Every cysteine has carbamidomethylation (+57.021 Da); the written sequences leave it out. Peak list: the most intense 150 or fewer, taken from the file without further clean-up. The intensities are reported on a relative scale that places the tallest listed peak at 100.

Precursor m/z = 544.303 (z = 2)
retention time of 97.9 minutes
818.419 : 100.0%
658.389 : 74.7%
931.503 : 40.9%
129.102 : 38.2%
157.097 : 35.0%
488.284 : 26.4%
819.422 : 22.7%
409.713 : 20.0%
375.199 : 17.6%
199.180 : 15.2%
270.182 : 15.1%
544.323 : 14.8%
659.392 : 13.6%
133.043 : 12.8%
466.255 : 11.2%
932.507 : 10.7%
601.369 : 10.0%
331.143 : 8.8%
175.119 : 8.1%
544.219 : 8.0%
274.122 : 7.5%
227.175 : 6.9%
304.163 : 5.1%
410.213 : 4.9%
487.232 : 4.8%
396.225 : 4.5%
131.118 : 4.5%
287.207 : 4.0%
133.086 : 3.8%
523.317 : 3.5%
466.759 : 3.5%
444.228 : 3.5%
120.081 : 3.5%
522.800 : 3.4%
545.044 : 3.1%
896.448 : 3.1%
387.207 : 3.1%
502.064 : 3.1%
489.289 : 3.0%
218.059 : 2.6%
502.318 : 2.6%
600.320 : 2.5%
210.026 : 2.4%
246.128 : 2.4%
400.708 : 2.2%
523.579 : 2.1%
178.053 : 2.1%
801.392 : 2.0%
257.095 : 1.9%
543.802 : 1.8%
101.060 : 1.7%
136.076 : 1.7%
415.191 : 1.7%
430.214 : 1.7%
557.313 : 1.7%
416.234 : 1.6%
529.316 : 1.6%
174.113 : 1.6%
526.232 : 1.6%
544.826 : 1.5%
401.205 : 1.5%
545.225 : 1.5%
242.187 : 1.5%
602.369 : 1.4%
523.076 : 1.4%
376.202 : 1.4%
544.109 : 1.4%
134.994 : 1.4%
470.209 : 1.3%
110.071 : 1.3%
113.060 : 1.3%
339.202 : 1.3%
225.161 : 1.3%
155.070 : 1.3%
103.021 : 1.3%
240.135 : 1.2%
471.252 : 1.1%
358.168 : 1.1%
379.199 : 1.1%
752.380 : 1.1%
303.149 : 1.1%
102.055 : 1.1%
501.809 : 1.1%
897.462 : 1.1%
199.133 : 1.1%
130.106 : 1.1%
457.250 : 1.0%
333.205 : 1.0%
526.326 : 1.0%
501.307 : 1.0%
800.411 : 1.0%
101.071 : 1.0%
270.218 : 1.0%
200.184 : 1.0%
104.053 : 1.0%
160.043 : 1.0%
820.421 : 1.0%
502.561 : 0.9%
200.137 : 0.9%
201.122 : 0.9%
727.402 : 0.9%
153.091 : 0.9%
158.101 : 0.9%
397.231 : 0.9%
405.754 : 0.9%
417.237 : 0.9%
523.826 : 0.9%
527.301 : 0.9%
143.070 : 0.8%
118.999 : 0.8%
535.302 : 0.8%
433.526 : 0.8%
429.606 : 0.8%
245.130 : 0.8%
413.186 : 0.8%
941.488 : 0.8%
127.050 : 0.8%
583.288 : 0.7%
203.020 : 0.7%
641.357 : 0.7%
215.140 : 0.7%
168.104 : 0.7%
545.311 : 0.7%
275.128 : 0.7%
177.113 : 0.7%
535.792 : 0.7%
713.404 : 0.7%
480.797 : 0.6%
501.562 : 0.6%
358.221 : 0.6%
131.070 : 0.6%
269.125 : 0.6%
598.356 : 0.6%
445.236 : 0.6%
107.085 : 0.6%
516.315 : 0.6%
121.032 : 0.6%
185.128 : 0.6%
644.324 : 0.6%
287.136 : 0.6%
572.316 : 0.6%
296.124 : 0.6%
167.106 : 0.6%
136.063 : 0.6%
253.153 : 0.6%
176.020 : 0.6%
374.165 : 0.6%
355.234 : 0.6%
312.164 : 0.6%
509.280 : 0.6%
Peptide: (carb)-LLCGLLAER - high
Modifications: carbamylation on the N-terminus
Chemical formula: C46H82N14O14S
Matched intensity: 78%
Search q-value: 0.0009
Protein's organism: Homo sapiens
Precursor neutral mass: 1086.591 Da
Interpreted peaks:
ion	m/z
imm E	102.055
a(1)	129.102
a(1) 13C	130.106
imm C(cam)	133.043
b(1)	157.097
b(1) 13C	158.101
y(1)	175.119
int LA	185.128
int LL-28	199.180
int LL-28 13C	200.184
int CG	218.059
int LL	227.175
a(2)	242.187
int LC-28	246.128
b(2)	270.182
int LC	274.122
int LC 13C	275.128
y(2)-17	287.136
y(2)	304.163
int LCG	331.143
int GLLA	355.234
y(3)-17	358.168
y(3)	375.199
y(3) 13C	376.202
y(7)-18^2+	400.708
y(7)^2+	409.713
y(7)^2+ 13C	410.213
b(3)	430.214
int LCGL	444.228
int LCGL 13C	445.236
y(8)-18^2+	457.250
y(8)^2+	466.255
y(8)^2+ 13C	466.759
y(4)-17	471.252
b(4)	487.232
y(4)	488.284
y(4) 13C	489.289
precursor-17^2+	535.792
b(5)	600.320
y(5)	601.369
y(5) 13C	602.369
y(6)-17	641.357
y(6)	658.389
y(6) 13C	659.392
b(6)	713.404
y(7)-18	800.411
y(7)-17	801.392
y(7)	818.419
y(7) 13C	819.422
y(7) 13C2	820.421
y(8)	931.503
y(8) 13C	932.507

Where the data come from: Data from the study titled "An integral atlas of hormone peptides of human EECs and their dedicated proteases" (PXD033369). Biological source: Homo sapiens. Recorded for this sample: genotype: CPE knockout. Digestion enzyme: trypsin. Which instrument? Orbitrap Exploris 480.